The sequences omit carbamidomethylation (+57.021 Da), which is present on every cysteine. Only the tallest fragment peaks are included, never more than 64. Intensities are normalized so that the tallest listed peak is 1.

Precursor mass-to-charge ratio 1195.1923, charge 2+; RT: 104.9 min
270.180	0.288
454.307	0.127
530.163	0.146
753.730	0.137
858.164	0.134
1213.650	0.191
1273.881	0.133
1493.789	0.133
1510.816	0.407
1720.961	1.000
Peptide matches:
#1 VVALASKPLPTVPSLEAAQQLTR - tentative, 60%
#2 other - tentative, 40%
Peaks accounted for:
270.180	0.288 b3
454.307	0.127 b5
530.163	0.146 ?
753.730	0.137 ?
858.164	0.134 ?
1213.650	0.191 y11
1273.881	0.133 ?
1493.789	0.133 y14-17
1510.816	0.407 y14
1720.961	1.000 y16

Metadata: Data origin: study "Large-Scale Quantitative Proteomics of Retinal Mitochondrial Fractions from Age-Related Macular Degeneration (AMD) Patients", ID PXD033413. Origin (species): Homo sapiens. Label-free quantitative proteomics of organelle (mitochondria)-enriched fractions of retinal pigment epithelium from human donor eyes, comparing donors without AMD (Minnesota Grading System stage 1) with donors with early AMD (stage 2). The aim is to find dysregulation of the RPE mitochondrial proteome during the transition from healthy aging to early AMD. Proteins were subjected to digestion with trypsin. Acquisition was done on Orbitrap Fusion Lumos.